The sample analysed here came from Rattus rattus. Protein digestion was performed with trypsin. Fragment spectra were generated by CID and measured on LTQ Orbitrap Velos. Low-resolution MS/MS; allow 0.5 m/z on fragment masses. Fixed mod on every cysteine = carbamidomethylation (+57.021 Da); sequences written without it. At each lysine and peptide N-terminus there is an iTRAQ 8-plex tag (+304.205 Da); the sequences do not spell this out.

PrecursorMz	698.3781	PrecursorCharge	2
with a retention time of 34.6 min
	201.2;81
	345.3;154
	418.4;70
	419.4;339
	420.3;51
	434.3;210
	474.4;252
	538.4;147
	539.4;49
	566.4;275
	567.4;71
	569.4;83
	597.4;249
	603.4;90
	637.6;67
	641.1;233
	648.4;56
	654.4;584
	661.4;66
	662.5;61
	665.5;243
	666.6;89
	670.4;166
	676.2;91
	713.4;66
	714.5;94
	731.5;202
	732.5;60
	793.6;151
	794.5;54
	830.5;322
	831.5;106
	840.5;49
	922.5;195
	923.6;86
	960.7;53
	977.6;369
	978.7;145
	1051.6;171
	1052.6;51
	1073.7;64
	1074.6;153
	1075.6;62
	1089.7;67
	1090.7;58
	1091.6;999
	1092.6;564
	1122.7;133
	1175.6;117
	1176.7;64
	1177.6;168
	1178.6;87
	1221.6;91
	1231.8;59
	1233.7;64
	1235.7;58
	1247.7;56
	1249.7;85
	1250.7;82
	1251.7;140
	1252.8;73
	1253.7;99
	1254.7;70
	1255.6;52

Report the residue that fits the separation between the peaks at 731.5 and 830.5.
Gap: 99.0 | Match: valine (V) | Residue mass: 99.1

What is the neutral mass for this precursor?
It is 1394.742 Da, since (m/z − 1.00728) × 2 gives that value.

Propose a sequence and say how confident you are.
NFVQEEAVR
Conf.: 99%

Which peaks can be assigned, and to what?
345.3: y3
474.4: y4
603.4: y5
731.5: y6
830.5: y7
977.6: y8
419.4: b1
566.4: b2
665.5: b3
793.6: b4
922.5: b5
1051.6: b6
1122.7: b7
1221.6: b8
713.4: y6-H2O
714.5: y6-NH3
960.7: y8-NH3
648.4: b3-NH3
538.4: a2
637.6: a3
420.3: b1 isotope
567.4: b2 isotope
666.6: b3 isotope
732.5: y6 isotope
794.5: b4 isotope
831.5: y7 isotope
923.6: b5 isotope
978.7: y8 isotope
1052.6: b6 isotope

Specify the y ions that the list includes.
y3, y4, y5, y6, y7 and y8.

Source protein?
Centrosomal protein of 97 kDa (Cep97, D4AC95, Rattus norvegicus), residues 603 to 611.